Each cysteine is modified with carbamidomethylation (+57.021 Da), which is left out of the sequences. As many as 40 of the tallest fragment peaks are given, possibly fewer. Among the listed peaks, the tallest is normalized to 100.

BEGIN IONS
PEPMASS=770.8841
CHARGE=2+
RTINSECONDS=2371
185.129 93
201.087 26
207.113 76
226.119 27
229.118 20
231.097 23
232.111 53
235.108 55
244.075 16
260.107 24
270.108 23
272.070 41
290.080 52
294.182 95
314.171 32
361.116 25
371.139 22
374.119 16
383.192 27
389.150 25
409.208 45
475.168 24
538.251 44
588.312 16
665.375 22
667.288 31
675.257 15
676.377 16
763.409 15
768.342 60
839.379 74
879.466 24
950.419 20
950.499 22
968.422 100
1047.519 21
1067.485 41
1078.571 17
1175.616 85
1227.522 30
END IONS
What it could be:
  SFMPQAVDRYAQK: 0.99
Matched intensity: 21%; Bonds covered: 6 of 12; Organism: Leishmania mexicana
Peaks accounted for: 207.113 [a2]; 235.108 [b2]; 588.312 [y10++]; 665.375 [y5]; 879.466 [y7]; 950.499 [y8]; 1078.571 [y9]; 1175.616 [y10]
Probable co-eluting peptide: LAECVEATEEDFK/2 at m/z 770.85, with 185.129 [b2]; 294.182 [y2]; 314.171 [b3]; 409.208 [y3]; 538.251 [y4]; 667.288 [y5]; 768.342 [y6]; 839.379 [y7]; 968.422 [y8]; 1067.485 [y9]; 1227.522 [y10]

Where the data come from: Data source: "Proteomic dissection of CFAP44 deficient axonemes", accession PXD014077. Sample origin: Leishmania mexicana MHOM/GT/2001/U1103. Experimental condition: strain: MHOM/GT/2001/U1103 Cas9 T7; material: flagellar skeletons (axonemes) of promastigotes; genotype: parental (Cas9 T7); extract: detergent- and salt-insoluble flagellar skeleton fraction. Digest: trypsin. Run on Q Exactive, fragmented with HCD.